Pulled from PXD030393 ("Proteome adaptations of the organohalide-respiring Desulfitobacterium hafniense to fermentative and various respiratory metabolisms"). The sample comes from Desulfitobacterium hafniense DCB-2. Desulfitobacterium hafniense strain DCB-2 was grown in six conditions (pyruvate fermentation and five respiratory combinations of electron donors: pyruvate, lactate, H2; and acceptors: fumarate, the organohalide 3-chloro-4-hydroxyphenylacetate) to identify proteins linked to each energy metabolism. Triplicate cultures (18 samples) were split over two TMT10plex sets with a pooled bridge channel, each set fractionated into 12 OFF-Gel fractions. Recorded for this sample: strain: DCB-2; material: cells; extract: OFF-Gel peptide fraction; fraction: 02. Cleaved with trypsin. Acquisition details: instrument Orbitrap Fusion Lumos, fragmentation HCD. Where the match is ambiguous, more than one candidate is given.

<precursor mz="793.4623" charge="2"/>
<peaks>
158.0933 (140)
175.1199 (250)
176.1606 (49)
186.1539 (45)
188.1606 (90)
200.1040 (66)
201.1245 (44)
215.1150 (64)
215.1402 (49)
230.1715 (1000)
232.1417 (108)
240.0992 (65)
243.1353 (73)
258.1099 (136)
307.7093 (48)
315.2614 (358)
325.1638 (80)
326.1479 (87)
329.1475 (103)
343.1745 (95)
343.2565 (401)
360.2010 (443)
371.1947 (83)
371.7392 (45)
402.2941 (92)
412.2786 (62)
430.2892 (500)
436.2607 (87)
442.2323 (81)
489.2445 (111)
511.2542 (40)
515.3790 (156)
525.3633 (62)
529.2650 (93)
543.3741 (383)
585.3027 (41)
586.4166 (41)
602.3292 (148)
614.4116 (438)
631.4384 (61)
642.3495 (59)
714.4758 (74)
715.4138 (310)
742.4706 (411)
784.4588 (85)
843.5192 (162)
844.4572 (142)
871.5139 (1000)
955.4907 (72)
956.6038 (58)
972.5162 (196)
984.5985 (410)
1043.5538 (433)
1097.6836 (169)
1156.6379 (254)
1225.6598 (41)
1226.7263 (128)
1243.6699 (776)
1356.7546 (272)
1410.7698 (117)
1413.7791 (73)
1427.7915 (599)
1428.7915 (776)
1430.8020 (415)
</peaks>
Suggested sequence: [TMT6plex]-LSLAQEILEQGR [near certain, 99%]
Mods: a TMT 6/10/11-plex tag on the N-terminus
Calculated monoisotopic mass: 1584.9038 Da
Precursor error: +3.9 ppm
Intensity explained: 77%
Bonds covered: 11 of 11
Species: Desulfitobacterium hafniense
Precursor neutral mass: 1584.910 Da
Residues the ladder does not order: none
Fragment assignments: 158.0933 y1-NH3, 175.1199 y1, 200.1040 internal-AQ, 201.1245 internal-SL, 215.1150 y2-NH3, 215.1402 internal-EI-CO, 230.1715 cleaved tag, 232.1417 y2, 240.0992 internal-QE-H2O, 243.1353 internal-EI, 258.1099 internal-QE, 315.2614 a1, 329.1475 internal-AQE, 343.1745 y3-NH3, 343.2565 b1, 360.2010 y3, 371.1947 internal-QEI, 402.2941 a2, 412.2786 b2-H2O, 430.2892 b2, 442.2323 internal-LAQE, 489.2445 y4, 515.3790 a3, 525.3633 b3-H2O, 543.3741 b3, 585.3027 y5-NH3, 586.4166 a4, 602.3292 y5, 614.4116 b4, 714.4758 a5, 715.4138 y6, 742.4706 b5, 784.4588 precursor-H2O^2+, 843.5192 a6, 844.4572 y7, 871.5139 b6, 955.4907 y8-NH3, 956.6038 a7, 972.5162 y8, 984.5985 b7, 1043.5538 y9, 1097.6836 b8, 1156.6379 y10, 1225.6598 y11-H2O, 1226.7263 b9, 1243.6699 y11